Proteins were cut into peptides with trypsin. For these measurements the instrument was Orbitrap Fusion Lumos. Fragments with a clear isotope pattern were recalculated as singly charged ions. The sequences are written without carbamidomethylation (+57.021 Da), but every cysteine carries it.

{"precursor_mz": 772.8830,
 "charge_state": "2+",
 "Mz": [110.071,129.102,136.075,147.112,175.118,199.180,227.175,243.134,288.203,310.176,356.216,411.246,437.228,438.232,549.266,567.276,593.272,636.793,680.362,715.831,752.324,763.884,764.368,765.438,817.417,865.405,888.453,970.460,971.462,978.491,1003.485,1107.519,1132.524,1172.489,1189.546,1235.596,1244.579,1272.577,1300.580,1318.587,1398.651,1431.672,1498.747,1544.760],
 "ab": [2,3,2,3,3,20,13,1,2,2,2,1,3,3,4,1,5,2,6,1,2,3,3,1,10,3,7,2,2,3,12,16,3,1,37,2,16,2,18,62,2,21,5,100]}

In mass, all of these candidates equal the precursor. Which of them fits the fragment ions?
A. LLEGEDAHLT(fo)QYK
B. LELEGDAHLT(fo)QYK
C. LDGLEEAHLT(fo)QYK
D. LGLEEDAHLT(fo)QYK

Candidate A: LLEGEDAHLT(fo)QYK.

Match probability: 0.90
Explained peaks:
y1 147.112
y2 310.176
y3 438.232
y4 567.276
y5 680.362
y6 817.417
y7 888.453
y8 1003.485
y9 1132.524
y10 1189.546
y11 1318.587
y12 1431.672
b2 227.175
b3 356.216
b8 865.405
b9 978.491
b10 1107.519
b11 1235.596
b12 1398.651
y1-H2O 129.102
y4-H2O 549.266
y11-H2O 1300.580
a2 199.180
precursor-H2O++ 763.884
precursor-NH3++ 764.368
precursor 1544.760
internal-LE 243.134
imm(H) 110.071
imm(Y) 136.075